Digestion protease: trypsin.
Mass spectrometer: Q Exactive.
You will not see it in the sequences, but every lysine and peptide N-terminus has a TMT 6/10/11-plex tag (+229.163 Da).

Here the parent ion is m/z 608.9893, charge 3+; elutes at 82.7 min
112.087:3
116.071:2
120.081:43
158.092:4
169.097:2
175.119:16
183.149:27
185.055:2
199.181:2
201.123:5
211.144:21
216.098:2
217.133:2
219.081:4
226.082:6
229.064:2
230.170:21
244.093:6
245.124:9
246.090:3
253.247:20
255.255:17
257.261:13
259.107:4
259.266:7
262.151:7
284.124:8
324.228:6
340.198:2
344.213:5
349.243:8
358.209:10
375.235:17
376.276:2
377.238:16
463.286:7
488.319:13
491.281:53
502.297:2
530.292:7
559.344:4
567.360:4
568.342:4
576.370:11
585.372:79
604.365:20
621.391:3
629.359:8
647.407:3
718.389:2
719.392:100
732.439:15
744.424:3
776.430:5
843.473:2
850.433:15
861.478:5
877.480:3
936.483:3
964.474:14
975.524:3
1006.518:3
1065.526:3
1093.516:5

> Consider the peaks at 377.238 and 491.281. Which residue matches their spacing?
Peak-to-peak difference 114.043; matches asparagine (N), residue mass 114.043.

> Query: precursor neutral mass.
The m/z less the proton mass (1.00728), all multiplied by 3, is 1823.946 Da.

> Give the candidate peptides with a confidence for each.
FNIDMNEFPILSR (almost certain)

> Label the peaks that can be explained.
b4 719.392, y5 585.372, b2 491.281, immonium F 120.081, int PI-CO 183.149, int PI 211.144, cleaved tag 230.170, b3 604.365, y3 375.235, y1 175.119, b1 377.238, y6 732.439, b5 850.433, b6 964.474, y4 488.319, a3 576.370, y3-NH3 358.209, y2-NH3 245.124, a1 349.243, y2 262.151, a2 463.286, int NE-H2O 226.082, int NE 244.093, int PIL 324.228, y7 861.478, int LS 201.123, b7 1093.516, y5-NH3 568.342, y1-NH3 158.092, y5-H2O 567.360, y8 975.524, int MN 246.090, immonium R-NH3 112.087, a6 936.483, a7 1065.526, int NE-CO 216.098, y7-H2O 843.473

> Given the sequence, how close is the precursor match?
By calculation the m/z is 608.9887, which means an error of +1.0 ppm.

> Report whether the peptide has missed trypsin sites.
None were missed.